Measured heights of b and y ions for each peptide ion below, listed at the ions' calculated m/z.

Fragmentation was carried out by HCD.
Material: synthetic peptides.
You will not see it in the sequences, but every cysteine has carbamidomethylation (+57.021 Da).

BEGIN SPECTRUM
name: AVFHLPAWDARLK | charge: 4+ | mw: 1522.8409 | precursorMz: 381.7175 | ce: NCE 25
m/z (Th)    abundance % assignment
147.113     11          y1
171.113     18          b2
244.171     63          y4^2
260.197     4           y2
301.685     6           y5^2
319.515     16          y8^3
394.724     18          y6^2
402.896     42          y10^3
416.298     3           y3
430.243     13          y7^2
451.919     100         y11^3
455.240     16          b4
478.769     78          y8^2
484.942     15          y12^3
487.335     38          y4
535.311     54          y9^2
568.324     11          b5
602.362     67          y5
603.841     14          y10^2
665.377     10          b6
677.375     3           y11^2
736.414     4           b7
788.441     33          y6
859.478     18          y7
956.531     20          y8
END SPECTRUM

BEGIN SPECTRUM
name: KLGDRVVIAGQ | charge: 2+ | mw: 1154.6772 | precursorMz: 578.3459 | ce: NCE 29
m/z (Th)    abundance % assignment
147.076     100         y1
204.098     82          y2
242.186     12          b2
275.135     43          y3
299.208     1           b3
335.206     1           b6^2
384.740     17          b7^2
388.219     19          y4
414.235     8           b4
441.282     44          b8^2
476.801     55          b9^2
487.287     3           y5
505.311     31          b10^2
570.336     37          b5
586.356     1           y6
669.404     6           b6
742.457     10          y7
768.473     35          b7
857.484     3           y8
881.557     48          b8
914.505     60          y9
952.594     42          b9
1009.615    44          b10
1027.589    51          y10
END SPECTRUM

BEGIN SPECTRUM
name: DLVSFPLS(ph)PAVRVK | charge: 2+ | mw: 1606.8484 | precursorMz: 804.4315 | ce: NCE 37
m/z (Th)    abundance % assignment
147.113     11          y1
229.118     100         b2
328.187     26          b3
402.282     17          y3
415.219     15          b4
501.351     9           y4
523.792     13          y9^2
572.388     5           y5
669.441     82          y6
1046.576    19          y9
1193.644    5           y10
1280.676    6           y11
END SPECTRUM